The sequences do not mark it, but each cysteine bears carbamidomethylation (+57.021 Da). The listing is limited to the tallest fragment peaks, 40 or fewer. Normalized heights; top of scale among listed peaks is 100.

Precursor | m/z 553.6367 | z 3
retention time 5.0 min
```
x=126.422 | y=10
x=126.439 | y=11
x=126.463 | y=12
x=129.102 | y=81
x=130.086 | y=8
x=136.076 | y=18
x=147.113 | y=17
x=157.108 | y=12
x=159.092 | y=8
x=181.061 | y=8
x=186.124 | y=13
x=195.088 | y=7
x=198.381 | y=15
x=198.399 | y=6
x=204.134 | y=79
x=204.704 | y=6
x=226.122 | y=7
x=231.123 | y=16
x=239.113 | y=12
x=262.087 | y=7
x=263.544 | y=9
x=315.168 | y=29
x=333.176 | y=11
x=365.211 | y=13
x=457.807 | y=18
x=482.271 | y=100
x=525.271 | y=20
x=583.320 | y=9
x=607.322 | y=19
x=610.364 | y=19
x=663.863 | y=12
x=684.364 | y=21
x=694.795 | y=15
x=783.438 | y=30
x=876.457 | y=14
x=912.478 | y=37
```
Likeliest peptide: RPLDKHEVTHIEGK
Assignment confidence: confident, 99%
Not ruled out: none found
Elemental formula: C72H119N23O22
Precursor mass error: -1.0 ppm
Intensity explained: 75%
Backbone bonds with an ion: 10 of 13
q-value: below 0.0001
Protein match: Isoleucine--tRNA ligase, cytoplasmic (SMACR_07812, A0A8S8ZH26)
Position in protein: 1037-1050
Fragment assignments: 129.10 = y(1)-H2O, 130.09 = y(1)-NH3, 147.11 = y(1), 186.12 = y(2)-H2O, 204.13 = y(2), 239.11 = internal TH, 315.17 = y(3)-H2O, 333.18 = y(3), 365.21 = b(6)-H2O++, 482.27 = b(4), 525.27 = y(9)++, 583.32 = y(5), 607.32 = b(10)++, 610.36 = b(5), 663.86 = b(11)++, 684.36 = y(6), 783.44 = y(7), 876.46 = b(7), 912.48 = y(8)

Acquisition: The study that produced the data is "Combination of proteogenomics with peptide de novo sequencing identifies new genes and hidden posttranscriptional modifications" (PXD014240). Sample source (organism): Sordaria macrospora. Sample conditions: strain: R19027 (wild type); genotype: wild type; genome: PRJNA391581; material: mycelium; time: 7 days; medium: BMM liquid medium; method: trypsin digestion, pH 8. Proteolytic enzyme: trypsin.